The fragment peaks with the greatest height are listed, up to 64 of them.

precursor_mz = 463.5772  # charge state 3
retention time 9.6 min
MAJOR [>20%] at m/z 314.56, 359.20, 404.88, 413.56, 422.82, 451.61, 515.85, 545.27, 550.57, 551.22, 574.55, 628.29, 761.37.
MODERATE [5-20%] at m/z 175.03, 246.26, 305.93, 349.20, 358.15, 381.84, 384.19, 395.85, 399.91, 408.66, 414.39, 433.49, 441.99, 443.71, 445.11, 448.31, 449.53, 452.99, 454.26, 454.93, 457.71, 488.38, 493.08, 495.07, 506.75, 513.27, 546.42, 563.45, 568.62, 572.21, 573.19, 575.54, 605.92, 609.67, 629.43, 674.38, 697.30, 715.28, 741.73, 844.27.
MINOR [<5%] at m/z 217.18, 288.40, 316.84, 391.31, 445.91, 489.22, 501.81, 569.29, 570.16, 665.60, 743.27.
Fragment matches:
* 175.03 = y1 +R
* 246.26 = y2 +A
* 359.20 = y3 +I
* 488.38 = y4 +E
* 545.27 = y5 +G
* 674.38 = y6 +E
* 761.37 = y7 +S
* 384.19 = b3 +RKV
* 513.27 = b4 +E
* 628.29 = b5 +D
* 314.56 = b5++
* 715.28 = b6 +S
* 358.15 = b6++
* 422.82 = b7++ +E
* 451.61 = b8++ +G
* 515.85 = b9++ +E
* 506.75 = b9-H2O++
* 457.71 = p-H2O+++
* 489.22 = y4 isotope
* 546.42 = y5 isotope
* 629.43 = b5 isotope
Proposed peptide: RKVEDSEGEIAR - high
Mods: none
Formula: C56H97N19O22
Precursor neutral mass: 1387.710 Da

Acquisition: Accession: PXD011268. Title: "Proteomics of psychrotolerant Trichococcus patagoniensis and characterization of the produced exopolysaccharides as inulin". Sample from Trichococcus patagoniensis. Experimental condition: strain: DSM 18806T; material: cells; treatment: growth at 0 °C; extract: French press lysate, in-gel tryptic digest; fraction: gel slice b. The proteins were cleaved with trypsin. Data were collected with CID fragmentation on LTQ Orbitrap. Fragment masses are of low resolution, good to about 0.5 m/z.